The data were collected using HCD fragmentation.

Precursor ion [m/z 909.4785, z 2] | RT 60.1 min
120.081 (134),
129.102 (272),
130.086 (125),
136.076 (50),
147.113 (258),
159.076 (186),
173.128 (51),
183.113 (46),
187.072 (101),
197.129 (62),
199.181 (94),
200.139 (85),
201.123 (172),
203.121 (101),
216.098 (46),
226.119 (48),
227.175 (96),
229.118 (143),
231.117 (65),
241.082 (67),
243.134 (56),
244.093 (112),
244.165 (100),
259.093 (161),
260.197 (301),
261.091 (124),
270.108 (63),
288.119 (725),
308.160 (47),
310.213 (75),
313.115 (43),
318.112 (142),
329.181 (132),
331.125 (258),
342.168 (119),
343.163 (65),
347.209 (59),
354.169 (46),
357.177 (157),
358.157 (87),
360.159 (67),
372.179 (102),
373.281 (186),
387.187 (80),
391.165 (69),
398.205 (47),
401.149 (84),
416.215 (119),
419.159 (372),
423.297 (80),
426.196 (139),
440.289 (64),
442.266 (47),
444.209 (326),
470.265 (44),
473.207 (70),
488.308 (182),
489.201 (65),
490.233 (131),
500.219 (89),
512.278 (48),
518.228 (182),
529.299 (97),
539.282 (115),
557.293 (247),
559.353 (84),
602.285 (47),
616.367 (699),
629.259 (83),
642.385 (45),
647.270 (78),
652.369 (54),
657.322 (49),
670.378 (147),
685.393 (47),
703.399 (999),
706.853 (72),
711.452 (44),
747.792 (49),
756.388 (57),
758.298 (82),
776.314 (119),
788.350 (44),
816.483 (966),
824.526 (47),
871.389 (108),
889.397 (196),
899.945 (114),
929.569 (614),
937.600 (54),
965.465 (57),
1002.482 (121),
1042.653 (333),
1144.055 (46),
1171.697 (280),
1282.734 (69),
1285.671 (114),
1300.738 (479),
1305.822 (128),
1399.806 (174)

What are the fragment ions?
{"y1 +K": 147.11, "y2 +I": 260.20, "y3 +I": 373.28, "y4 +D": 488.31, "y6 +GA": 616.37, "y7 +S": 703.40, "y8 +L": 816.48, "y9 +I": 929.57, "y10 +L": 1042.65, "y11 +E": 1171.70, "y12 +E": 1300.74, "y13 +V": 1399.81, "b2 +TG": 159.08, "b3 +E": 288.12, "b4 +M": 419.16, "b5 +V": 518.23, "b6 +E": 647.27, "b7 +E": 776.31, "b8 +L": 889.40, "b9 +I": 1002.48, "y1-H2O": 129.10, "y1-NH3": 130.09, "y7-H2O": 685.39, "y12-H2O": 1282.73, "b3-H2O": 270.11, "b4-H2O": 401.15, "b5-H2O": 500.22, "b6-H2O": 629.26, "b7-H2O": 758.30, "b8-H2O": 871.39, "a4": 391.17, "a5": 490.23, "internal-LS-CO": 173.13, "internal-LS-H2O": 183.11, "internal-GE": 187.07, "internal-LI-CO": 199.18, "internal-LS": 201.12, "internal-MV-CO": 203.12, "internal-SGA": 216.10, "internal-LI": 227.18, "internal-VE": 229.12, "internal-MV": 231.12, "internal-EE-H2O": 241.08, "internal-EL": 243.13, "internal-GAD": 244.09, "internal-EE": 259.09, "internal-EM": 261.09, "internal-GEM": 318.11, "internal-LSGA": 329.18, "internal-SGAD": 331.13, "internal-EEL-H2O": 354.17, "internal-GADI": 357.18, "internal-EMV": 360.16, "internal-EEL": 372.18, "internal-EMVE": 489.20}

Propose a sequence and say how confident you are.
TGEMVEELILSGADIIK (confidence 0.90)

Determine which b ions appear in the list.
b2, b3, b4, b5, b6, b7, b8 and b9.

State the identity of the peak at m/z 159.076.
At m/z 159.076: b2, corresponding to the first 2 residues (TG), charge 1+.

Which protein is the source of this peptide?
GMP reductase 1 (GMPR, P36959), residues 161 to 177 (not unique: other genes encoding it, 1).

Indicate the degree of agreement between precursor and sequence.
The deviation from the calculated m/z of 909.4819 is -3.7 ppm.